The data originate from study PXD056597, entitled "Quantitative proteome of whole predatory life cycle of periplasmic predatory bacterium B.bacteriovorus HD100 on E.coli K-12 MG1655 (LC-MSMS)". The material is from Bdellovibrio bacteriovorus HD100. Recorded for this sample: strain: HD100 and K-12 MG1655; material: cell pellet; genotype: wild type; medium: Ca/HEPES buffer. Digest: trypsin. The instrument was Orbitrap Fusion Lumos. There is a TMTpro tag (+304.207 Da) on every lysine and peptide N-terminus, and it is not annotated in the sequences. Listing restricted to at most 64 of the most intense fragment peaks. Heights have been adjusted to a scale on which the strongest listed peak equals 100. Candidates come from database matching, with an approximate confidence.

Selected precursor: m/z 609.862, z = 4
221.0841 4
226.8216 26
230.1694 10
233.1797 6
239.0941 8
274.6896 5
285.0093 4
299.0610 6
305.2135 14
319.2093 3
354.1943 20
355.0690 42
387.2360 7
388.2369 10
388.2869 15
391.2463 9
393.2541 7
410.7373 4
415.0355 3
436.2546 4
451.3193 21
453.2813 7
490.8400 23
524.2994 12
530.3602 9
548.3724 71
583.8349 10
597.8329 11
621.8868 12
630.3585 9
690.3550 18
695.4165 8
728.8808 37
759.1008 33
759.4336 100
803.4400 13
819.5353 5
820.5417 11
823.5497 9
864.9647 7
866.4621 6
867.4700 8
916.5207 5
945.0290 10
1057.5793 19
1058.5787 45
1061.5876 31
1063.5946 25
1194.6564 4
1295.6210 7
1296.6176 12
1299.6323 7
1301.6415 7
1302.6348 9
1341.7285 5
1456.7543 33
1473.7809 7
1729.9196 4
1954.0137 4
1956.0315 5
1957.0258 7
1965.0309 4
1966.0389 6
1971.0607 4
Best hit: MRDLLNFFDKPK - very strong, 99%
Molecular formula: C94[13C]21H185N21[15N]6O27S; Calculated mass: 2435.4181 Da; Bonds covered: 9 of 11; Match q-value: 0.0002; Protein match: DNA-directed RNA polymerase subunit beta' (rpoC, Q6MJ10); Protein positions: 1-12; Species: Bdellovibrio bacteriovorus
Peak labels:
274.6896	y2^2
305.2135	tag ion
354.1943	b3^2
410.7373	b4^2
436.2546	b1
451.3193	y1
490.8400	y3^2
524.2994	b6^2
530.3602	y2-H2O
548.3724	y2
597.8329	b7^2
621.8868	y5^2
630.3585	b10^3
690.3550	b3-NH3
695.4165	y6^2
728.8808	b9^2
803.4400	b4-NH3
916.5207	b5-NH3
945.0290	b10^2
1194.6564	b7
1341.7285	b8
1456.7543	b9